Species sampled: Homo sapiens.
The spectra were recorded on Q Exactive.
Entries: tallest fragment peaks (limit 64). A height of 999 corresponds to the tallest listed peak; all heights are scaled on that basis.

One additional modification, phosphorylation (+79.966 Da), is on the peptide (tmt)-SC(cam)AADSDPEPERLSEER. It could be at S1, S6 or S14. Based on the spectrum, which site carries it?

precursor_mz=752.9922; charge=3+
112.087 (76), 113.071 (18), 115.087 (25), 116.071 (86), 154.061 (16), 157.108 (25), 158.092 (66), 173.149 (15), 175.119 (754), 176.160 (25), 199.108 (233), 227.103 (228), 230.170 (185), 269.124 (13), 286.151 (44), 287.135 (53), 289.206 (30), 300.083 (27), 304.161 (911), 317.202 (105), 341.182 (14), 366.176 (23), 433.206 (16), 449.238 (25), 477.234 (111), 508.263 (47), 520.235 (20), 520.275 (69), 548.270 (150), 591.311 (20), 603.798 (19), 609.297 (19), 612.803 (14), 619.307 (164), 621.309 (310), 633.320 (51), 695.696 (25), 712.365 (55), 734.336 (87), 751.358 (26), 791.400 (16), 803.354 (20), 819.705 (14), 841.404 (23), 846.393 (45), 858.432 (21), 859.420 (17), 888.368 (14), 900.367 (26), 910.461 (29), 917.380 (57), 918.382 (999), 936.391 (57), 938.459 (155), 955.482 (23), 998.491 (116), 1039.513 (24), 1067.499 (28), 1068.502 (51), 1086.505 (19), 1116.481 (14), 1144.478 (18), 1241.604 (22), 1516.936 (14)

S6 is the site: (tmt)-SC(cam)AADS(ph)DPEPERLSEER. The site that agrees with b2 at 477.234, b3 at 548.270 and b4 at 619.307 is S6 and not S1. A modification at S6 accounts for y8^2+ at 508.263, y10^2+ at 621.309 and y5 at 633.320, whereas one at S14 does not.

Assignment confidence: 99%
Identified fragments:
175.119: y1
304.161: y2
433.206: y3
520.235: y4
633.320: y5
508.263: y8^2+
1241.604: y10
621.309: y10^2+
317.202: b1
477.234: b2
548.270: b3
619.307: b4
734.336: b5
157.108: y1-H2O
158.092: y1-NH3
286.151: y2-H2O
287.135: y2-NH3
998.491: y8-NH3
803.354: b6-H3PO4
918.382: b7-H3PO4
1144.478: b9-H3PO4
289.206: a1
449.238: a2
520.275: a3
591.311: a4
199.108: internal PE-CO
227.103: internal PE
609.297: internal PEPER
712.365: internal PERLSE
112.087: imm. R-NH3
230.170: cleaved tag